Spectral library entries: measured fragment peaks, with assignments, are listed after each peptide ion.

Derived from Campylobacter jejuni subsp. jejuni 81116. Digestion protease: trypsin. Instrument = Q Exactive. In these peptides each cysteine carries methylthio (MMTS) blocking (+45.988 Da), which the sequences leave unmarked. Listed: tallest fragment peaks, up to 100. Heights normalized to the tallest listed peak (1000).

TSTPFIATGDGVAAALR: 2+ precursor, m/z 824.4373
101.071 [18]
102.055 [23]
110.072 [124]
116.069 [29]
120.081 [204] (immonium F)
127.070 [36]
129.102 [124]
130.074 [40]
136.076 [83]
141.083 [19]
143.089 [44]
147.107 [64]
153.092 [18]
155.088 [37]
159.091 [39]
161.091 [23] (a2)
167.102 [17]
169.115 [38]
171.086 [145]
173.104 [30]
175.119 [130] (y1)
181.097 [30] (int. TP-H2O)
183.135 [65]
185.112 [31]
187.096 [35]
189.087 [32] (b2)
195.113 [25]
197.128 [20]
199.109 [91] (int. TP)
201.115 [24]
209.092 [21]
211.143 [38]
215.134 [44]
217.134 [413] (int. PF-CO)
222.123 [10]
227.108 [56]
233.165 [48]
235.126 [35]
240.119 [21]
245.129 [555] (int. PF)
254.114 [15]
258.145 [16]
266.122 [14]
268.150 [27]
272.124 [72] (b3-H2O)
278.141 [31]
288.176 [27]
290.146 [29]
296.154 [25]
314.172 [26]
316.167 [15]
318.183 [14]
325.166 [17]
328.165 [126] (int. TPF-H2O)
330.210 [53]
341.158 [73]
343.161 [32] (int. DGVA)
346.176 [96] (int. TPF)
351.187 [19]
358.213 [187] (int. PFI)
363.179 [18]
369.178 [18] (b4-H2O)
413.250 [21] (y4-NH3)
415.198 [13]
429.251 [78] (int. PFIA)
441.248 [32]
459.262 [45] (int. TPFI)
483.243 [23]
498.235 [27]
501.307 [82]
510.272 [15]
512.285 [38]
516.248 [20] (b5-H2O)
530.296 [33] (int. PFIAT)
548.811 [23] (y12-H2O^2)
595.315 [20]
611.319 [31]
657.404 [376] (y7)
670.868 [41] (y14-H2O^2)
679.873 [92] (y14^2)
682.353 [21]
721.393 [86] (y15-H2O^2)
772.432 [83] (y8)
826.395 [83]
829.452 [373] (y9)
839.421 [19]
912.485 [27] (y10-H2O)
930.500 [548] (y10)
983.520 [67] (y11-H2O)
1001.537 [1000] (y11)
1096.601 [33] (y12-H2O)
1114.621 [429] (y12)
1261.693 [155] (y13)
1358.743 [253] (y14)
Confidence: high, 99%

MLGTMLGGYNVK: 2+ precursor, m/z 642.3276
101.077 [37]
102.051 [45]
104.053 [359] (immonium M)
106.052 [25]
110.072 [570]
113.070 [29]
115.081 [42]
116.069 [75]
120.081 [164]
124.112 [27]
129.100 [232]
130.082 [106]
136.076 [282] (immonium Y)
138.076 [33]
141.096 [62]
143.118 [39]
147.107 [174]
155.093 [49]
159.090 [66]
169.117 [142]
172.113 [403]
175.118 [173]
181.086 [25]
183.133 [78]
185.161 [470]
187.104 [51]
195.107 [33]
197.134 [59]
199.118 [126]
205.101 [25]
213.145 [148]
217.137 [895] (a2)
219.127 [52]
228.137 [79]
233.113 [52]
235.119 [236]
240.133 [67]
245.132 [226] (b2)
254.149 [69]
257.160 [127]
266.131 [39]
272.128 [146]
278.122 [97]
283.158 [48]
285.156 [151]
290.123 [49]
302.153 [91] (b3)
311.171 [74]
314.158 [35]
335.142 [34]
339.201 [53]
343.197 [42] (y3-NH3)
346.151 [179]
356.225 [96]
358.172 [28]
360.223 [101] (y3)
370.246 [60]
384.220 [125]
390.165 [37]
392.156 [64] (int. GGYN)
395.714 [82]
398.241 [32]
403.199 [68] (b4)
440.231 [29]
446.207 [49]
458.241 [65]
463.228 [48]
469.313 [48]
480.245 [56]
491.224 [73]
505.240 [33]
511.259 [37] (y10-H2O^2)
523.290 [55] (y4)
559.286 [37]
577.245 [141]
580.310 [70] (y5)
587.369 [80]
604.312 [37]
622.333 [72]
633.353 [425]
637.330 [354] (y6)
686.452 [57]
693.368 [59]
750.413 [247] (y7)
757.492 [85]
773.394 [41]
790.420 [1000]
799.435 [25]
865.423 [29]
881.453 [152] (y8)
920.555 [222]
960.523 [66]
982.503 [56] (y9)
1017.549 [71]
1021.513 [59] (y10-H2O)
1039.523 [338] (y10)
1049.600 [160]
1074.568 [802]
1146.651 [251]
1152.603 [41] (y11)
Confidence: high, 99%